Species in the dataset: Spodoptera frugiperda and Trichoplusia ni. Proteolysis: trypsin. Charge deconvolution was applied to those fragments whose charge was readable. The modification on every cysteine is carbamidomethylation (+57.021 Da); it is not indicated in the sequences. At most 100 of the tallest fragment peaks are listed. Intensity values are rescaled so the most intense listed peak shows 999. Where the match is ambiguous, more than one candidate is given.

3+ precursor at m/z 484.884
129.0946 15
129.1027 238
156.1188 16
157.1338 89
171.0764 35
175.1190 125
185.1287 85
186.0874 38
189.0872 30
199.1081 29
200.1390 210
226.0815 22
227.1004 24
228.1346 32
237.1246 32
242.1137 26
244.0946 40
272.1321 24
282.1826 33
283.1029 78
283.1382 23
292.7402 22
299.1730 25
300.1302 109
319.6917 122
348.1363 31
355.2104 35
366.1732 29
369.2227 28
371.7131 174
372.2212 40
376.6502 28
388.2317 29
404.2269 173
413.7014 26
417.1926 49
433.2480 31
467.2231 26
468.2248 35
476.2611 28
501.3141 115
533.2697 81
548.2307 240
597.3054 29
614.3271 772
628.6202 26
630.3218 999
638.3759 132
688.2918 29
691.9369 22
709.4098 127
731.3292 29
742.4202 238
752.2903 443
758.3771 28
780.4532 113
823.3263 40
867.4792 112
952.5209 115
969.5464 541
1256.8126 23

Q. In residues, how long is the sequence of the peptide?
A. Length: 13 residues.

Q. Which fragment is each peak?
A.
ion	m/z
y1+	175.1190
y4+	404.2269
y5+	533.2697
y6+	630.3218
y8+	758.3771
b3+	417.1926
b4+	548.2307
b5++	348.1363
b6+	752.2903
b6++	376.6502
b7+	823.3263
b6-CH4SO+	688.2918

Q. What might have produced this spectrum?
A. RMEMM(+15.99)GAPEAGTR (95%)

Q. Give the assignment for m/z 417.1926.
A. The signal at m/z 417.1926 is annotated b3+: the first 3 residues (RME), charge 1+.

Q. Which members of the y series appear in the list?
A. y1, y4, y5, y6 and y8.